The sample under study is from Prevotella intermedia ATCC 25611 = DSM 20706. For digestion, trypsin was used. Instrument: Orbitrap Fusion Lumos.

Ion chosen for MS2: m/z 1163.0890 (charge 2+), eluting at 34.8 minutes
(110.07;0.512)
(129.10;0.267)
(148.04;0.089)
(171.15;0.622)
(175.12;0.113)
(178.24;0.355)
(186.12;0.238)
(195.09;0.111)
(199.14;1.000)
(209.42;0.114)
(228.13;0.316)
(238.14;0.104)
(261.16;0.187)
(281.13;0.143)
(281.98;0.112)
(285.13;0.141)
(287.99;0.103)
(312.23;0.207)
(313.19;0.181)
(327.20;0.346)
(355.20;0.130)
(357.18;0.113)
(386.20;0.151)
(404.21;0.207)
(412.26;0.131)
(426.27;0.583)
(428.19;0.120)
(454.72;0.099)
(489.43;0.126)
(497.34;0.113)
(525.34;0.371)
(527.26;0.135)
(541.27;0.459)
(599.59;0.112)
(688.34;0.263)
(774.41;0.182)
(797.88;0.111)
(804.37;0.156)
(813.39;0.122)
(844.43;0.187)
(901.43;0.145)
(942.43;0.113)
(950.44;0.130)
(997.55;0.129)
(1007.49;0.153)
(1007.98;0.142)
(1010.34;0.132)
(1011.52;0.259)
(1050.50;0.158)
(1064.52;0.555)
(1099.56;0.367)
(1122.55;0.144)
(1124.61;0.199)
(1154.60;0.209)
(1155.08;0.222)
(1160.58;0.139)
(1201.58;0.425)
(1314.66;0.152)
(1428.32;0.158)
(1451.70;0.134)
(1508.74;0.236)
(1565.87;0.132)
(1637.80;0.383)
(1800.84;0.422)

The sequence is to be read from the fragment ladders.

Precursor m/z = 1163.0890, charge = 2+, neutral mass = 2324.163 Da.

From a start of water plus a proton (19.018), the y ions read from the C-terminal end:
y2 261.16: +242.14 = a gap that fits E + L/I, or K + N (order open)
y3 404.21: +143.05 = E(+14.02)
y4 541.27: +137.06 = H
y5 688.34: +147.07 = F
y 844.43: +156.09 = a gap that fits R, or G + V (order open)
y 1007.49: +163.06 = Y
y 1064.52: +57.03 = G
y 1201.58: +137.06 = H
y 1314.66: +113.08 = L/I
y 1451.70: +137.04 = H
y 1508.74: +57.04 = G
y 1637.80: +129.06 = E
What remains between the final y ion and the whole peptide (MH+)? 687.37 = a gap of unknown composition

We read the b series from the N-terminus, starting from a proton (1.007):
b2 199.14: +198.13 = a mass that would fit V + V
b3 312.23: +113.09 = L/I
b4 426.27: +114.04 = N
b5 525.34: +99.07 = V
b 1011.52: +486.18 = a gap of unknown composition
b 1124.61: +113.09 = L/I

The complement of y 1637.80 lies 163.04 from b 525.34: Y

Together the steps give <198.13>LNVYEGHLHGY<156.09>FHE(+14.02)<242.14>, with each open stretch written as its mass. L stands for leucine or isoleucine, which have the same mass.

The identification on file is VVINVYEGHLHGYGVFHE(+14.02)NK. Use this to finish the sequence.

198.13 Da is VV, whose residues add up to 198.137.
156.09 Da is GV, whose residues add up to 156.090.
242.14 Da is NK, whose residues add up to 242.138.
Whole peptide: calculated 2324.170 Da, measured 2324.163.

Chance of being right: 90%
Fragment matches: immonium H at 110.07; y1-18 at 129.10; a2 at 171.15; internal-GH at 195.09; b2 at 199.14; internal-IN at 228.13; y2 at 261.16; internal-HE(+14.02) at 281.13; internal-FH at 285.13; b3 at 312.23; internal-VIN at 327.20; y3-18 at 386.20; y3 at 404.21; b4 at 426.27; internal-FHE(+14.02) at 428.19; a5 at 497.34; b5 at 525.34; y4 at 541.27; y5 at 688.34; y7 at 844.43; y16^2 at 950.44; y8 at 1007.49; b9 at 1011.52; y9 at 1064.52; b10 at 1124.61; prec-17^2 at 1154.60; y10 at 1201.58; y11 at 1314.66; y12 at 1451.70; y13 at 1508.74; y14 at 1637.80; y15 at 1800.84